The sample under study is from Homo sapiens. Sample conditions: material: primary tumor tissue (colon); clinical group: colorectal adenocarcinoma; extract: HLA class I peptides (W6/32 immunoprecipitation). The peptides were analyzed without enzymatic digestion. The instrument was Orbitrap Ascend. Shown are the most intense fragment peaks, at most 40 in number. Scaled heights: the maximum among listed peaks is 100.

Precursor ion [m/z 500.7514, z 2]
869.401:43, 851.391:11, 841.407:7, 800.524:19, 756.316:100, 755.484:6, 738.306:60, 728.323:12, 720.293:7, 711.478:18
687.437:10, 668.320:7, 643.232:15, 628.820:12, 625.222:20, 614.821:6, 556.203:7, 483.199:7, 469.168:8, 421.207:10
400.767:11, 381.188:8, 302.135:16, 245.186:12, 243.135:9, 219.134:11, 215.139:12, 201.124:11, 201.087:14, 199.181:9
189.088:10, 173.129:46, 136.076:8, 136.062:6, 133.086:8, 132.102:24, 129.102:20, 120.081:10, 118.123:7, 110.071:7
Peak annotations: 110.071: imm H; 132.102: y1+; 173.129: internal SL-CO; 189.088: a2+; 201.124: internal SL; 245.186: y2+; 469.168: b4+; 556.203: b5+; 625.222: b6-H2O+; 643.232: b6+; 728.323: a7+; 738.306: b7-H2O+; 756.316: b7+; 841.407: a8+; 851.391: b8-H2O+; 869.401: b8+
ID: SEDHSSLLL
P(correct): 0.99
Also possible: none
PTMs: none | Formula: C42H69N11O17 | Calculated monoisotopic mass: 999.4873 Da | Mass error: +1.0 ppm | Source protein: Asialoglycoprotein receptor 1 (ASGR1, P07306) | Neutral mass: 999.488 Da | Residues whose order the peaks leave open: S1-H4